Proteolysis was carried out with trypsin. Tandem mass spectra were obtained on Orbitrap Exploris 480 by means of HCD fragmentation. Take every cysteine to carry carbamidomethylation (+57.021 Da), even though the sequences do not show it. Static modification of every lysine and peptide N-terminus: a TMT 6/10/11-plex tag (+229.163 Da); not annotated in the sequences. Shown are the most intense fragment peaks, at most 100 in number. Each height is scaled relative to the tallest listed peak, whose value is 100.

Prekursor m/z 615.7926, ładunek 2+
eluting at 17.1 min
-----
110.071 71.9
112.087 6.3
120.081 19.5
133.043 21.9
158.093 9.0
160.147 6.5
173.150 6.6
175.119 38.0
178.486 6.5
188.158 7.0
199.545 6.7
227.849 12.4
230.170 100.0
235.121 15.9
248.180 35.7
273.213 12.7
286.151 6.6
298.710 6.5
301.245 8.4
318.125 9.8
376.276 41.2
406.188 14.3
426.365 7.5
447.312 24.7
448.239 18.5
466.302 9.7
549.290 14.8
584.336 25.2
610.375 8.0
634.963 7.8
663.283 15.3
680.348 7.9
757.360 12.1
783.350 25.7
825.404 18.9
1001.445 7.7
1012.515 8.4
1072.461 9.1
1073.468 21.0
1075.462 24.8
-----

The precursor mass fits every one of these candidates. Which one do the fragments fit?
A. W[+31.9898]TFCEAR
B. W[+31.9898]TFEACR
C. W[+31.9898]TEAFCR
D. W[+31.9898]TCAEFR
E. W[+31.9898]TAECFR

Choose B, W[+31.9898]TFEACR.

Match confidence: 0.90
Peak assignments:
m/z 112.09: imm(R-NH3)
m/z 120.08: imm(F)
m/z 133.04: imm(C(cam))
m/z 158.09: y1-NH3
m/z 175.12: y1
m/z 230.17: cleaved tag
m/z 318.13: y2-NH3
m/z 406.19: y3
m/z 448.24: b1
m/z 549.29: b2
m/z 783.35: y6
m/z 825.40: b4